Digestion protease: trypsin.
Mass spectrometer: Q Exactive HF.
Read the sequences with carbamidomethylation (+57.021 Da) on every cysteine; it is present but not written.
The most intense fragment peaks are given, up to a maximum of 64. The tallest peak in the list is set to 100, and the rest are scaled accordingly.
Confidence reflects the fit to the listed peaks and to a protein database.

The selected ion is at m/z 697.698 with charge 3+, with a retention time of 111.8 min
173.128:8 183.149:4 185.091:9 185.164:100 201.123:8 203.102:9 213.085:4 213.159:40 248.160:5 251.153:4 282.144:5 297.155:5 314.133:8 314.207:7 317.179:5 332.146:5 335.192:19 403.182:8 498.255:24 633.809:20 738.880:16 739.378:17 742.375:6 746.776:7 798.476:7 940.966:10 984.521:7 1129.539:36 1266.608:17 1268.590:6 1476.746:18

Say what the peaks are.
248.160 -> y2 +TK; 335.192 -> y3 +S; 498.255 -> y4 +Y; 742.375 -> y6 +ML; 1266.608 -> y11; 633.809 -> y11^2; 1476.746 -> y13 +PI; 738.880 -> y13^2; 213.159 -> b2 +IV; 314.207 -> b3 +T; 317.179 -> y3-18; 185.164 -> a2; 173.128 -> int VT-28; 185.091 -> int TT-18; 201.123 -> int VT; 203.102 -> int TT; 314.133 -> int TTE-18; 332.146 -> int TTE; 403.182 -> int TTEA; 739.378 -> y13^2 M+1

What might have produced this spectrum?
IVTTEAPIHSSNVMLYSTK, 0.99

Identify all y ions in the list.
y2, y3, y4, y6, y11 and y13.